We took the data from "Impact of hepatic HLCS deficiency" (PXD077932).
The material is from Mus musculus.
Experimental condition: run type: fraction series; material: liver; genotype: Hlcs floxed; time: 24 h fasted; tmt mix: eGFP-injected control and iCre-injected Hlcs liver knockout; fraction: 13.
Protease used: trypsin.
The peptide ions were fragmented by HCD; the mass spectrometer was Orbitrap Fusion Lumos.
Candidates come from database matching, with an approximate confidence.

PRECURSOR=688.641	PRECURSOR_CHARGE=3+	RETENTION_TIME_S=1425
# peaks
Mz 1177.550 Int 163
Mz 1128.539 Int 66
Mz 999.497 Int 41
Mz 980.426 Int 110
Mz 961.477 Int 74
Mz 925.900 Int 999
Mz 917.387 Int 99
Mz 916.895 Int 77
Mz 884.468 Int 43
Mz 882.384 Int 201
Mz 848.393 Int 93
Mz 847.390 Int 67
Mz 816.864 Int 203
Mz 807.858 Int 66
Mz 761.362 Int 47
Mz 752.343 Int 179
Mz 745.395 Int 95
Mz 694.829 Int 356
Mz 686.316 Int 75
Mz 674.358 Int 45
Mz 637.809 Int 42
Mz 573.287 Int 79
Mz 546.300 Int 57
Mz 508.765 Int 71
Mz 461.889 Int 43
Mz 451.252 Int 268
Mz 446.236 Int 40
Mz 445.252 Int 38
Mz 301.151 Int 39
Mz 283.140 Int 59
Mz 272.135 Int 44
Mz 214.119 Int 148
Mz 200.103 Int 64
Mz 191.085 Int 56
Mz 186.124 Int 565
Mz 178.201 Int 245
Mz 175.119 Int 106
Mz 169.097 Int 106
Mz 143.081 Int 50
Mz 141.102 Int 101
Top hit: NVSMEDNEEDRAQTGVNR (0.99)
Molecular formula: C79H130N28O35S | Calculated mass: 2062.8974 Da | Explained intensity: 78% | Cleavages seen: 14 of 17 | Neutral mass: 2062.901 Da
Fragment matches:
175.119,y1
445.252,y4
546.300,y5
674.358,y6
745.395,y7
451.252,y8++
508.765,y9++
573.287,y10++
637.809,y11++
694.829,y12++
752.343,y13++
816.864,y14++
882.384,y15++
925.900,y16++
214.119,b2
301.151,b3
272.135,y2-NH3
884.468,y8-NH3
999.497,y9-NH3
1128.539,y10-NH3
686.316,y12-NH3++
807.858,y14-H2O++
916.895,y16-H2O++
917.387,y16-NH3++
283.140,b3-H2O
186.124,a2
200.103,internal AQ